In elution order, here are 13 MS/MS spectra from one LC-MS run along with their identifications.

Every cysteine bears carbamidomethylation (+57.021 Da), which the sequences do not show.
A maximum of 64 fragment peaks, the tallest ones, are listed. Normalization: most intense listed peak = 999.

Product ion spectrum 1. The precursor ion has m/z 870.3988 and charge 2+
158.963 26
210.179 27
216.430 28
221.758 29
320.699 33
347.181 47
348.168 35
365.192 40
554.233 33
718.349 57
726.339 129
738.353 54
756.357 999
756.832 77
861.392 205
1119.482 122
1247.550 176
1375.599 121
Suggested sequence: QVHQQAEENNQAMGR (good)
Bond coverage: 4 of 14; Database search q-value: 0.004
Assignments: b3-H2O 347.181, b3-NH3 348.168, b3 365.192, y13 2+ 756.832, precursor-H2O 2+ 861.392, y10 1119.482, y11 1247.550, y12 1375.599

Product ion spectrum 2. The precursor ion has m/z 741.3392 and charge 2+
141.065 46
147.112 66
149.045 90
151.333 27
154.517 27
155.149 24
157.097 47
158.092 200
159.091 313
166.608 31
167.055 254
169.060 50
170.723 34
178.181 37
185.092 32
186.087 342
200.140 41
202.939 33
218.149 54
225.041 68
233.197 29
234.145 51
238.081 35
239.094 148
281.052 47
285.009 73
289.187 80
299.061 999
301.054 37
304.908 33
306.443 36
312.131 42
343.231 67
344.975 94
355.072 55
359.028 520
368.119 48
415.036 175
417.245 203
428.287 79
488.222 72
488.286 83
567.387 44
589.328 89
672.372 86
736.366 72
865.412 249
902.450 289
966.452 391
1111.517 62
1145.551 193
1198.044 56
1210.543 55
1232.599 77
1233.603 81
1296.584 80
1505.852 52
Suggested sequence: NASGWTEM[+15.9949]TAGAAAK (firm)
Bond coverage: 10 of 14; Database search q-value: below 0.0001
Assignments: y1 147.112, a2 158.092, Imm-W 159.091, b2-NH3 169.060, b2 186.087, y2-H2O 200.140, y2 218.149, y3 289.187, b4-H2O 312.131, y5 417.245, y6 488.286, y7 589.328, y8 736.366, y9 865.412, y10-CH4SO 902.450, y10 966.452, y12-CH4SO 1145.551, y13 1296.584

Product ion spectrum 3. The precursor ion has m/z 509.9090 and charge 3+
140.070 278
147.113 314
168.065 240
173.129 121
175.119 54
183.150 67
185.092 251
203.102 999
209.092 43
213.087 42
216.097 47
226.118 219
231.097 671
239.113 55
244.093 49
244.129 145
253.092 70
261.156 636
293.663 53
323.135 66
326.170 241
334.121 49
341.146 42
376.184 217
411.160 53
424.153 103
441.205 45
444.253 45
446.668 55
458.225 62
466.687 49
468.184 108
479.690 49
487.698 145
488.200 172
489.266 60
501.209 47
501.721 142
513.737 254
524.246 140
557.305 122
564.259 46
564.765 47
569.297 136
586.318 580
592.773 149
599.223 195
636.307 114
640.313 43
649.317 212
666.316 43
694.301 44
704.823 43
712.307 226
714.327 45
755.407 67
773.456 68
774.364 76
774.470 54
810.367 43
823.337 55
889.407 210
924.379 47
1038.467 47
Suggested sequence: TEIGTHDGMPLDNK (firm)
Bond coverage: 10 of 13; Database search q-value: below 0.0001
Assignments: y1 147.113, a2 203.102, b2-H2O 213.087, b2 231.097, TH internal 239.113, y2-NH3 244.129, HD internal 253.092, y2 261.156, y5 2+ 293.663, b3-H2O 326.170, y3 376.184, GTHD internal 411.160, y4 489.266, y9 2+ 513.737, y10 2+ 564.259, y10 2+ isotope 564.765, y5-NH3 569.297, y5 586.318, y11 2+ 592.773, y12-H2O 2+ 640.313, y12 2+ 649.317, y13-H2O 2+ 704.823, y8 889.407, b9-H2O 924.379

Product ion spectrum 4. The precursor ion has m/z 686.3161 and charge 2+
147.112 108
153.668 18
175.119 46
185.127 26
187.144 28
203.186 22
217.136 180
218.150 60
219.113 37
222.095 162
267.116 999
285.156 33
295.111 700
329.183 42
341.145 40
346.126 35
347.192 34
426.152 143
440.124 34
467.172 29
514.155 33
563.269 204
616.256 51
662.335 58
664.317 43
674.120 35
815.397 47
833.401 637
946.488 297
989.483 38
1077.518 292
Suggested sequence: MYMIGNVSEEAK (firm)
Bond coverage: 8 of 11; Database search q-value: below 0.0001
Assignments: y1 147.112, y2 218.150, a2 267.116, IGN internal 285.156, b2 295.111, y3-H2O 329.183, SEE internal 346.126, y3 347.192, b3 426.152, y5 563.269, y6 662.335, y8 833.401, y9 946.488, y10 1077.518

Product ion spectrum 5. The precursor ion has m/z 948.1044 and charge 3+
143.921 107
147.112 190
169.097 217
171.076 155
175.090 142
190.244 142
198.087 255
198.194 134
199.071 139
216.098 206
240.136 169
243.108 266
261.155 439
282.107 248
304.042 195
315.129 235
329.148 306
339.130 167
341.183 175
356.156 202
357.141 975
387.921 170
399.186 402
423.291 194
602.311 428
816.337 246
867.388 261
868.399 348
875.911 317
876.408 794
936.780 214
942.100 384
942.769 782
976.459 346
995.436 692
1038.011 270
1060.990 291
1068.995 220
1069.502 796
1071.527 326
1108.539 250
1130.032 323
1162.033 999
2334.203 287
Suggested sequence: QSTGFGQGESISTM[+15.9949]GLHLQYENAENK (good)
Bond coverage: 8 of 25; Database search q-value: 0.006
Assignments: y1 147.112, b2-H2O 198.087, b2-NH3 199.071, b2 216.098, GQG internal 243.108, y2 261.155, QGE internal 315.129, b4-H2O 356.156, b4-NH3 357.141, y7 867.388, y15 2+ 875.911, y24 3+ 876.408, precursor-H2O 3+ 942.100, y8 995.436, b20-H2O 2+ 1060.990, y19 2+ 1068.995, y9 1108.539

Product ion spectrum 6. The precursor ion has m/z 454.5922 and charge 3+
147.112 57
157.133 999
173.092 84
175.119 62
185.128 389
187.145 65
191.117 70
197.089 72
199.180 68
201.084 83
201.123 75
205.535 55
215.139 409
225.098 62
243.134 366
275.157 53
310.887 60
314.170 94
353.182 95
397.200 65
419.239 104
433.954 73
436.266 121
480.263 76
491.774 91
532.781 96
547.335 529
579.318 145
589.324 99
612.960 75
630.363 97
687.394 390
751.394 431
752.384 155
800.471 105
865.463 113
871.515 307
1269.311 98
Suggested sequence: ALLEALGM[+15.9949]PFRK (good)
Bond coverage: 5 of 11; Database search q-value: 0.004
Assignments: y1 147.112, a2 157.133, b2 185.128, LE-CO internal 215.139, LE internal 243.134, LEA internal 314.170, y9 2+ 532.781, y4 547.335, y10 2+ 589.324, y6-CH4SO 687.394, y6 751.394, y7-CH4SO 800.471, y8-CH4SO 871.515

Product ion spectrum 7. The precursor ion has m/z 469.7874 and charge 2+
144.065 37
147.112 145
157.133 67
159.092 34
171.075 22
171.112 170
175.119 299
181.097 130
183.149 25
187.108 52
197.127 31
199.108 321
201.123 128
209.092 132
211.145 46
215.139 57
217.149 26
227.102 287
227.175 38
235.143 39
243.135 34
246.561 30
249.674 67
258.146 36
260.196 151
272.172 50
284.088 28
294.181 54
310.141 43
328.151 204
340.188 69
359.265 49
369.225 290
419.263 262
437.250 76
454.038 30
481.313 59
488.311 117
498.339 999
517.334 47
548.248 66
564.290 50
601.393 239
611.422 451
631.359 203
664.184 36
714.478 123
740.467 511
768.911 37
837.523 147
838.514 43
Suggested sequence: TPELPLLR (firm)
Bond coverage: 5 of 7; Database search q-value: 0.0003
Assignments: a2 171.112, y1 175.119, b2-H2O 181.097, LP-CO internal 183.149, b2 199.108, PE-H2O internal 209.092, LP internal 211.145, EL-CO internal 215.139, PE internal 227.102, LL internal 227.175, EL internal 243.135, y4 2+ 249.674, b3-H2O 310.141, b3 328.151, PEL internal 340.188, y7 2+ 419.263, y4-NH3 481.313, y4 498.339, y5 611.422, y6 740.467, y7 837.523

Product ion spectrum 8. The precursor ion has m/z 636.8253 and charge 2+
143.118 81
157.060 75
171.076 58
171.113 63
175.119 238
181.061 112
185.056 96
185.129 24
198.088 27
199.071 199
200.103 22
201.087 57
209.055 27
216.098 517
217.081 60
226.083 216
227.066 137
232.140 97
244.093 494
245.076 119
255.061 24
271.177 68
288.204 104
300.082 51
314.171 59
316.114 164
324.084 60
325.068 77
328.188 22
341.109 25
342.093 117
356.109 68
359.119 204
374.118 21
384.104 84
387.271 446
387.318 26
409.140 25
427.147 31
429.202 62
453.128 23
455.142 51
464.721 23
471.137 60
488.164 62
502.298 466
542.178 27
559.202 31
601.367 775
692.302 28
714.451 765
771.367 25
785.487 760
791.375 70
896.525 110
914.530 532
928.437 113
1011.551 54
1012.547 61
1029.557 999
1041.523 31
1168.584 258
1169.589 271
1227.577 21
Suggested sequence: NEDEALVDVLR (firm)
Bond coverage: 9 of 10; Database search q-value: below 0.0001
Assignments: y1 175.119, AL internal 185.129, EA internal 201.087, a2 216.098, ED-CO internal 217.081, b2-H2O 226.083, b2-NH3 227.066, b2 244.093, ED internal 245.076, y2-NH3 271.177, y2 288.204, EAL internal 314.171, DEA internal 316.114, LVD internal 328.188, b3-H2O 341.109, b3-NH3 342.093, EDE-H2O internal 356.109, b3 359.119, EDE internal 374.118, y3 387.271, b4-NH3 471.137, b4 488.164, y4 502.298, b5-NH3 542.178, b5 559.202, y5 601.367, y6 714.451, y7 785.487, y8-H2O 896.525, y8 914.530, y9-H2O 1011.551, y9-H2O isotope 1012.547, y9 1029.557

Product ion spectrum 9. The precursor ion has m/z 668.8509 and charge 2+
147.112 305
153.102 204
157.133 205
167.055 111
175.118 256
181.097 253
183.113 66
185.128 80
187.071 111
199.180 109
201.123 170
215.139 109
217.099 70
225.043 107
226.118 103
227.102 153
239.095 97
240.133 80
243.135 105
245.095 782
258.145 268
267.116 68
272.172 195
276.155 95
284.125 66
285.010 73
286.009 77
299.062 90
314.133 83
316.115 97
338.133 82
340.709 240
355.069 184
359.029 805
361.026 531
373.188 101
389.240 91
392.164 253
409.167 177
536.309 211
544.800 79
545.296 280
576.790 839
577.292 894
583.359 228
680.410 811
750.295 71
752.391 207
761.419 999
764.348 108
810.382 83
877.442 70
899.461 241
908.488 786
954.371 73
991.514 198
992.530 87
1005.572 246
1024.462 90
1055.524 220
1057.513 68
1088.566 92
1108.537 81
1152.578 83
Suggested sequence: LAPM[+15.9949]FPQFLEK (firm)
Bond coverage: 8 of 10; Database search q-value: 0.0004
Assignments: y1 147.112, a2 157.133, b2 185.128, y2-H2O 258.145, y2 276.155, FPQ internal 373.188, y3 389.240, PM[+15.9949]F internal 392.164, y4 536.309, y9 2+ 576.790, y9 2+ isotope 577.292, y6 761.419, PM[+15.9949]FPQF internal 764.348, y7 908.488, y8 1055.524, y9 1152.578

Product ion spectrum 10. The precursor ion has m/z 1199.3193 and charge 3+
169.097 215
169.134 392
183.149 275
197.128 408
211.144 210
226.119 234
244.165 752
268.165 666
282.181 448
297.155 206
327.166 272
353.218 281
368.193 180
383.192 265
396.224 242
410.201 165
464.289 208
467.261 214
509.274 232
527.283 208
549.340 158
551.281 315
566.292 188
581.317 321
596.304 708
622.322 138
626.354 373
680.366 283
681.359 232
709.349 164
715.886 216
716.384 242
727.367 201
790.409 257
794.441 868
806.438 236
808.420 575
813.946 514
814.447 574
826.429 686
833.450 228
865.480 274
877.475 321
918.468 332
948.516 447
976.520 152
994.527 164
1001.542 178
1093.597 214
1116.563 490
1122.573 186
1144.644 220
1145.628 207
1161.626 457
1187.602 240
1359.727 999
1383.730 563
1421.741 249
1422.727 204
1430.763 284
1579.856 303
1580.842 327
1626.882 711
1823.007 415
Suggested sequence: EVAPQTTVPAVQAEPIAAPVPVAPTPAQAPAPAVDPK (good)
Bond coverage: 14 of 36; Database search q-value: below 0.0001
Assignments: AP internal 169.097, VP-CO internal 169.134, PI-CO internal 183.149, VP internal 197.128, PI internal 211.144, PQ internal 226.119, y2 244.165, VAP internal 268.165, PIA internal 282.181, APQ internal 297.155, PQT internal 327.166, PIAA internal 353.218, PAQA internal 368.193, PAVD internal 383.192, VAPQ internal 396.224, PVPVA internal 464.289, PAVQA internal 467.261, PQTTV internal 527.283, PIAAPV internal 549.340, PAPAVD internal 551.281, PTPAQA internal 566.292, y12 2+ 581.317, PAVQAE internal 596.304, y6 626.354, y14 2+ 680.366, b7-H2O 709.349, y15 2+ 715.886, y15 2+ isotope 716.384, b7 727.367, y8 794.441, b8-H2O 808.420, y17 2+ 813.946, y17 2+ isotope 814.447, b8 826.429, y9 865.480, b10-H2O 976.520, b10 994.527, b11 1093.597, y12 1161.626, y14 1359.727, b14 1421.741, y15 1430.763, y17 1626.882, y19 1823.007

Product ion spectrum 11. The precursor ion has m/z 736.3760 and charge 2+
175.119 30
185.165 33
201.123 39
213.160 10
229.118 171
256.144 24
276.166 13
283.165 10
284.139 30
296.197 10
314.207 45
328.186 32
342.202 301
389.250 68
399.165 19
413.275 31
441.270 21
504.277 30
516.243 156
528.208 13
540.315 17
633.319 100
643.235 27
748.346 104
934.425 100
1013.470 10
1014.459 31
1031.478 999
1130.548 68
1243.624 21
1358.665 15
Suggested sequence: IDIVPWDEDITR (firm)
Bond coverage: 11 of 11; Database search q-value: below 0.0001
Assignments: y1 175.119, IV-CO internal 185.165, a2 201.123, IV internal 213.160, b2 229.118, PW-CO internal 256.144, y2 276.166, PW internal 284.139, a3 314.207, DIV internal 328.186, b3 342.202, y3 389.250, PWD internal 399.165, a4 413.275, b4 441.270, y4 504.277, y8 2+ 516.243, PWDE internal 528.208, y5 633.319, PWDED internal 643.235, y6 748.346, y7 934.425, y8-H2O 1013.470, y8-NH3 1014.459, y8 1031.478, y9 1130.548, y10 1243.624, y11 1358.665

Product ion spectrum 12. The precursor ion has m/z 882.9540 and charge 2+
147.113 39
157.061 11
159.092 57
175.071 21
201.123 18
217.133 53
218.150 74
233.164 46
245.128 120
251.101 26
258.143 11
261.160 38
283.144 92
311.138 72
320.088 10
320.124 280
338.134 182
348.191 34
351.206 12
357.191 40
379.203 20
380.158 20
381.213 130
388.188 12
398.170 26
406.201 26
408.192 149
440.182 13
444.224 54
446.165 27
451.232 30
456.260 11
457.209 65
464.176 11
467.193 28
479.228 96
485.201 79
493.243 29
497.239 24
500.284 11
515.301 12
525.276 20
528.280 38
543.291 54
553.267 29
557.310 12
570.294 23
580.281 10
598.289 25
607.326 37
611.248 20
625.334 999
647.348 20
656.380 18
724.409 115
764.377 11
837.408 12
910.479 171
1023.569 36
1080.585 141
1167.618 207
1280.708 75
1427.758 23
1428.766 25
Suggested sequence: SSYFLSGIWVPFYAK (firm)
Bond coverage: 13 of 14; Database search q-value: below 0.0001
Assignments: y1 147.113, b2-H2O 157.061, Imm-W 159.092, b2 175.071, y2-NH3 201.123, PF-CO internal 217.133, y2 218.150, FL-CO internal 233.164, PF internal 245.128, SY internal 251.101, LSG internal 258.143, FL internal 261.160, YF-CO internal 283.144, YF internal 311.138, b3-H2O 320.124, b3 338.134, FLS internal 348.191, GIW internal 357.191, SYF-H2O internal 380.158, y3 381.213, SYF internal 398.170, PFY internal 408.192, SGIW internal 444.224, GIWV internal 456.260, a4 457.209, b4-H2O 467.193, PFYA internal 479.228, b4 485.201, y4 528.280, a5 570.294, b5-H2O 580.281, b5 598.289, y5 625.334, y6 724.409, b8-H2O 837.408, y7 910.479, y8 1023.569, y9 1080.585, y10 1167.618, y11 1280.708, y12 1427.758, y12 isotope 1428.766

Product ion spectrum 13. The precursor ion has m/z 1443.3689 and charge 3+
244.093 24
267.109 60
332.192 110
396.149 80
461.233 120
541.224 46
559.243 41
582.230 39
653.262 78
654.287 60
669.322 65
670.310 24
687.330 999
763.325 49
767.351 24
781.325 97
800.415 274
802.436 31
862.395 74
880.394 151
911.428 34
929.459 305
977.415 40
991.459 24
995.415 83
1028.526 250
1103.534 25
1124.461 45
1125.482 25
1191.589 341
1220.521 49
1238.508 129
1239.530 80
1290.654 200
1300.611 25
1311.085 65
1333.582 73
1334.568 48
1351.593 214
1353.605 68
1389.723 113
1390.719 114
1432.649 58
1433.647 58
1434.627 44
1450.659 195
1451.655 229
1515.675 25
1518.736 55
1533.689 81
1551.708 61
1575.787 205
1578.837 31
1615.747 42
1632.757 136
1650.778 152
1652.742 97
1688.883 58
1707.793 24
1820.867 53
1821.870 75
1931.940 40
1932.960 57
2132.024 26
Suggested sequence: EHEWAQVDENIVTVGITEFAQDQLGEVVYVELPEEGQK (firm)
Bond coverage: 27 of 37; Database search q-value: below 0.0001
Assignments: EN internal 244.093, b2 267.109, y3 332.192, b3 396.149, y4 461.233, PEEGQ internal 541.224, b4 582.230, b5 653.262, y6-H2O 669.322, y6-NH3 670.310, y6 687.330, b13-H2O 2+ 767.351, b6 781.325, y7 800.415, b7 880.394, y8 929.459, b8-H2O 977.415, b8 995.415, y9 1028.526, b9 1124.461, y10 1191.589, b10 1238.508, y11 1290.654, b11-H2O 1333.582, b11-NH3 1334.568, b11 1351.593, y12 1389.723, y12 isotope 1390.719, b12-H2O 1432.649, b12-NH3 1433.647, b12 1450.659, b12 isotope 1451.655, b13-H2O 1533.689, b13 1551.708, y14 1575.787, b14-H2O 1632.757, b14 1650.778, y15 1688.883, b15 1707.793, b16 1820.867, b16 isotope 1821.870, y17 1931.940

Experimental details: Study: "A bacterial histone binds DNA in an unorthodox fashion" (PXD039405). The study tests whether the histone-fold protein Bd0055 is an abundant chromatin component in the predatory bacterium Bdellovibrio bacteriovorus. Label-free proteomics was done on whole cell extracts of attack-phase cells and on sucrose-gradient fractions (soluble top fraction versus nucleoid fraction) to measure protein abundance and nucleoid enrichment. This deposit holds whole cell extract runs and top-fraction runs, each in duplicate. Recorded for this sample: organism: Bdellovibrio bacteriovorus; material: cells; extract: whole cell extract; method: Q Exactive, HCD, 120 min gradient. The sample was digested using trypsin. Fragment ions were generated by HCD.